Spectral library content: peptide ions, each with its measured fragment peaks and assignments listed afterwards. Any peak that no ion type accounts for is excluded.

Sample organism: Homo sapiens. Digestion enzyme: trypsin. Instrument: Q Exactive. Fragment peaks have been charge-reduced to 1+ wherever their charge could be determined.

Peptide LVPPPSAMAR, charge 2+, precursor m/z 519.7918
{175.1196, 0.174} y1
{185.1654, 0.188} a2
{195.1133, 0.073} internal-PP
{213.1602, 0.057} b2
{535.2647, 0.064} y5
{632.3189, 0.603} y6
{729.3717, 1.000} y7
{826.4244, 0.520} y8
Certainty: very high, 99%